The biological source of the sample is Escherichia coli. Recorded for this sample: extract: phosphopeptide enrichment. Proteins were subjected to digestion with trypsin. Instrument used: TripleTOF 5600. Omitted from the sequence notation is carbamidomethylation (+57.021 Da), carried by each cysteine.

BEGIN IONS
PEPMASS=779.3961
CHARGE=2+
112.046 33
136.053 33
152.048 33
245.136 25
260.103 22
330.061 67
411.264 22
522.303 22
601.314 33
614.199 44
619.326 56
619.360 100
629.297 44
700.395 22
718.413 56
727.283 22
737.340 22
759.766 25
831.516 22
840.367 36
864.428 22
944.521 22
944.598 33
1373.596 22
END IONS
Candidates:
  M(+15.99)S(+79.97)ADLLIVPFIDK - 90%
Modifications: oxidation on M1 and phosphorylation on S2; Molecular formula: C68H113N14O23PS; Calculated monoisotopic mass: 1556.7561 Da; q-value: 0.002; Stretches of unproven order: M1-L5, F10-K13
Marked peaks:
- 522.303: y(4)
- 614.199: b(5)
- 619.360: y(5)
- 629.297: b(6)-H3PO4
- 718.413: y(6)
- 727.283: b(6)
- 831.516: y(7)
- 840.367: b(7)
- 944.598: y(8)